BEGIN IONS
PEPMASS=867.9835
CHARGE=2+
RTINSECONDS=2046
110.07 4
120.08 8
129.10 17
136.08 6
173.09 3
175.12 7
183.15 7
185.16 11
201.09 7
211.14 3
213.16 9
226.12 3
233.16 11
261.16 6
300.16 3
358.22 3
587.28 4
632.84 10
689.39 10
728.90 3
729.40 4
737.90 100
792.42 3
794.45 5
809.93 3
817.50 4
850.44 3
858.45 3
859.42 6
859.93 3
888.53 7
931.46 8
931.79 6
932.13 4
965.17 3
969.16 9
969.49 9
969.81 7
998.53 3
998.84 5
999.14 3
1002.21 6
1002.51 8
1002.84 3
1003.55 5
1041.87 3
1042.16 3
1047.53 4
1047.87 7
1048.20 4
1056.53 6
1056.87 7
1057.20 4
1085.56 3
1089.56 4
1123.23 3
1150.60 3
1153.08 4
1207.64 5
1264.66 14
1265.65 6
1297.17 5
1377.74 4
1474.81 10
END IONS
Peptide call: FLPLGGFDAKTLTAQR, 99%
Elemental formula: C80H127N21O22; Monoisotopic mass: 1733.9465 Da; Error: +3.5 ppm; Matched intensity: 52%; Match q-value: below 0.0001; Neutral mass: 1733.952 Da; Order taken from the database: T11-Q15
Peak annotations:
- Imm-F, 120.08
- internal TA, 173.09
- y1+, 175.12
- internal LP-CO, 183.15
- internal LP, 211.14
- a2+, 233.16
- b2+, 261.16
- b3+, 358.22
- internal PLGGFD, 587.28
- y12++, 632.84
- y6+, 689.39
- y14-H2O++, 728.90
- y14-NH3++, 729.40
- y14++, 737.90
- y15++, 794.45
- y7+, 817.50
- y8+, 888.53
- y9+, 1003.55
- y10+, 1150.60
- y11+, 1207.64
- y12+, 1264.66
- y13+, 1377.74
- y14+, 1474.81

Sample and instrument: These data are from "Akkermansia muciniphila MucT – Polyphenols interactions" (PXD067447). organism=Akkermansia muciniphila ATCC BAA-835. The protease here was trypsin. Fragment spectra were generated by HCD and measured on Orbitrap Exploris 480.